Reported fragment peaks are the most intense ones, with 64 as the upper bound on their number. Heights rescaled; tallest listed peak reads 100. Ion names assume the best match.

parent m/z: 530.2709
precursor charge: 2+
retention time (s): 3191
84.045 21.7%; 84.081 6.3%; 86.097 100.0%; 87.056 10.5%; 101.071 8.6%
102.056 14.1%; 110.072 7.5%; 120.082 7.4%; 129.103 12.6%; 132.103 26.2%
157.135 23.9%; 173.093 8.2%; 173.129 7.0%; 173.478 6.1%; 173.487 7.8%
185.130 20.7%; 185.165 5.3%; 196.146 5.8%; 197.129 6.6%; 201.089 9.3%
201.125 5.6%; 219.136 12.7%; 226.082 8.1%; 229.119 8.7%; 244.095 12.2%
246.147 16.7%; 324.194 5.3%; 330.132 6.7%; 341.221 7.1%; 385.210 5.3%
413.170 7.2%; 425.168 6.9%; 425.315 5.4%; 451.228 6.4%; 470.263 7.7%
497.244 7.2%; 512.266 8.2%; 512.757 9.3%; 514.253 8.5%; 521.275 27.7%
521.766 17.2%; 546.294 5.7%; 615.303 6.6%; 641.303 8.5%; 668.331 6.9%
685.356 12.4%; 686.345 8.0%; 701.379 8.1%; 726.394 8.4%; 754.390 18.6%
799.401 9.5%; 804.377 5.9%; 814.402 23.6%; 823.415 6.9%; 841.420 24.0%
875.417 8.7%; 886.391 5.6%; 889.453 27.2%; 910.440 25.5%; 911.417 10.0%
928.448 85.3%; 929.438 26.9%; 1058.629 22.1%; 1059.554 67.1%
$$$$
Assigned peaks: y1 +L at 132.103; y2 +N at 246.147; y5 +TAQ at 546.294; y7 +EE at 804.377; y8 +A at 875.417; b2 +AL at 185.130; b4 +AE at 385.210; b5 +E at 514.253; b6 +T at 615.303; b7 +A at 686.345; b8 +Q at 814.402; b9 +N at 928.448; y2-NH3 at 229.119; b7-H2O at 668.331; b9-H2O at 910.440; b9-NH3 at 911.417; a2 at 157.135; precursor-H2O++ at 521.275; precursor-NH3++ at 521.766; int TA at 173.093; int AE at 201.089; int AEE at 330.132; imm. E-H2O at 84.045; imm. L/I at 86.097; imm. N at 87.056; imm. Q at 101.071; imm. E at 102.056
Top hit: ALAEETAQNL - near certain
Modified residues: none
Calculated monoisotopic mass: 1058.5244 Da
Precursor error: +2.7 ppm
Share of listed intensity explained: 55%
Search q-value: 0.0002
From protein: Exocyst complex component 8 (EXOC8, Q8IYI6)
Organism: Homo sapiens
Neutral mass: 1058.527 Da
Residues whose order the peaks leave open: A1-L2
Probable co-eluting peptide: QLVESQNEL, 2+, precursor 530.27. Ions: b3 at 341.221; b4 at 470.263; b6 at 685.356; b7 at 799.401

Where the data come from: Organism(s): Homo sapiens. Sample details: run type: fraction series; strain: SK-N-MC expressing HLA-A*02:01; material: cells; health: Ewing sarcoma; treatment: untreated; extract: HLA class I peptides (bb7.2 immunoprecipitation); fraction: 4. No protease was used to prepare these peptides. Run on Orbitrap Fusion.